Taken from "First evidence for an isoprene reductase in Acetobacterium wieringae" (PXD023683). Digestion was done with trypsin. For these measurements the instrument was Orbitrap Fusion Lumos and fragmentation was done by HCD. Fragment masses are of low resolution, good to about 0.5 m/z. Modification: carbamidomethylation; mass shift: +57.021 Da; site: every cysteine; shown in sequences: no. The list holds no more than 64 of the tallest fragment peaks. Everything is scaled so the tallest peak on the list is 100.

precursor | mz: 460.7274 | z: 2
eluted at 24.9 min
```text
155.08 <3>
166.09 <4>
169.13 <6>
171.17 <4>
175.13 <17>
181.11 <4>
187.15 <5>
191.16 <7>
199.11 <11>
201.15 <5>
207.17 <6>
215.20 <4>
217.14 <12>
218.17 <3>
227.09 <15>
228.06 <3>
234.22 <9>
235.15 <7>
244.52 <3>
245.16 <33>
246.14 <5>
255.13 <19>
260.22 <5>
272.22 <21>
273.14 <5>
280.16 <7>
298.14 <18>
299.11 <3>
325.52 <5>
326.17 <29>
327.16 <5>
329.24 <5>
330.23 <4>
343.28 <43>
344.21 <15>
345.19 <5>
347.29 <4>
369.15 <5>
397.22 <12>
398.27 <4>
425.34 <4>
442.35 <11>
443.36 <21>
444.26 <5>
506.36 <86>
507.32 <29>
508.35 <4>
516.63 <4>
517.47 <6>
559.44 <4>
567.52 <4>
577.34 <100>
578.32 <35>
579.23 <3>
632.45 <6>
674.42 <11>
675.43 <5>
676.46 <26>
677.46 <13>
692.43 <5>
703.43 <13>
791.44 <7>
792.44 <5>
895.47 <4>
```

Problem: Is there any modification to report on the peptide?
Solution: No, none.

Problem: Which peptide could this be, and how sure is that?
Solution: EDVAYAPR (confidence 0.99)

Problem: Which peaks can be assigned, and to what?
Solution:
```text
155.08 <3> none
166.09 <4> none
169.13 <6> none
171.17 <4> none
175.13 <17> y_1
181.11 <4> none
187.15 <5> none
191.16 <7> none
199.11 <11> none
201.15 <5> none
207.17 <6> none
215.20 <4> none
217.14 <12> a_2
218.17 <3> none
227.09 <15> b_2-H2O
228.06 <3> none
234.22 <9> none
235.15 <7> none
244.52 <3> none
245.16 <33> b_2
246.14 <5> none
255.13 <19> y_2-NH3
260.22 <5> none
272.22 <21> y_2
273.14 <5> none
280.16 <7> none
298.14 <18> none
299.11 <3> none
325.52 <5> none
326.17 <29> b_3-H2O
327.16 <5> none
329.24 <5> none
330.23 <4> none
343.28 <43> y_3
344.21 <15> b_3
345.19 <5> none
347.29 <4> none
369.15 <5> none
397.22 <12> b_4-H2O
398.27 <4> b_4-H2O iso1
425.34 <4> none
442.35 <11> none
443.36 <21> none
444.26 <5> none
506.36 <86> y_4
507.32 <29> y_4 iso1
508.35 <4> none
516.63 <4> none
517.47 <6> none
559.44 <4> none
567.52 <4> none
577.34 <100> y_5
578.32 <35> none
579.23 <3> none
632.45 <6> none
674.42 <11> none
675.43 <5> none
676.46 <26> y_6
677.46 <13> y_6 iso1
692.43 <5> none
703.43 <13> none
791.44 <7> y_7
792.44 <5> none
895.47 <4> none
```

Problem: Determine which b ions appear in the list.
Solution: b2 and b3.

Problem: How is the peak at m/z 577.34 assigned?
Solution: The signal at m/z 577.34 corresponds to y_5, namely the last 5 residues (AYAPR), charge 1+.

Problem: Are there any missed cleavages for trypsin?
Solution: Missed cleavages: none.